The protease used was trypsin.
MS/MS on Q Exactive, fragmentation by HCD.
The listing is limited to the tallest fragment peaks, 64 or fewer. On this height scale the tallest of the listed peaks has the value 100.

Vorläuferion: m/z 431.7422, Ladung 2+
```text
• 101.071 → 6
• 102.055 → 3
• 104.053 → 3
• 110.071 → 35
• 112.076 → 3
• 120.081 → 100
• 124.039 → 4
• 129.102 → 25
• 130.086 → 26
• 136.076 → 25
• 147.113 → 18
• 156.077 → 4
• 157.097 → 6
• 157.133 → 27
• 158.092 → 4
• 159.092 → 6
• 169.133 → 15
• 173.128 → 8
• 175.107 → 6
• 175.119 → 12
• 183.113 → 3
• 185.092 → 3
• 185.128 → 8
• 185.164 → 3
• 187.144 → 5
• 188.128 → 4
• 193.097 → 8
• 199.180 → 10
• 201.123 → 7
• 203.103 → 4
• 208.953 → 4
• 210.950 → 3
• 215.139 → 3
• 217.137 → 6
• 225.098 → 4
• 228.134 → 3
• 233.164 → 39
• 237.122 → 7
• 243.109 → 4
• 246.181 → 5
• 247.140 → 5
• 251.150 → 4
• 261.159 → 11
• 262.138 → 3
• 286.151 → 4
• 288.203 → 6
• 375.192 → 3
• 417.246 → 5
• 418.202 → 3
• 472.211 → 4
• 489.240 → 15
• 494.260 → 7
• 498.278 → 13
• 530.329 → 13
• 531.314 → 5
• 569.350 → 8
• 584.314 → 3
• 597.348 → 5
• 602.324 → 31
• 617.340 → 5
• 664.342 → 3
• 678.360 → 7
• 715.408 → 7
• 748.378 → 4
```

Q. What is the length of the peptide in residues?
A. Number of residues: 7.

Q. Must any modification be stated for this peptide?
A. No, nothing to report.

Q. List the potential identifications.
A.
  FLNLNNK (prob. 0.85)
  FLLNNNK (prob. 0.10)
The peaks leave doubt about the order of one residue pair.

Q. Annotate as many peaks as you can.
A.
* 147.113 = y1
* 715.408 = y6
* 261.159 = b2
* 602.324 = b5
* 129.102 = y1-H2O
* 130.086 = y1-NH3
* 584.314 = b5-H2O
* 233.164 = a2
* 120.081 = Imm-F

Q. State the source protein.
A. Cullin 3, isoform F (Cul3, Q8IP45), residues 538 to 544; number of other genes with the same peptide: 1.

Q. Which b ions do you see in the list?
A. b2 and b5.

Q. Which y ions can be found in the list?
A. y1 and y6.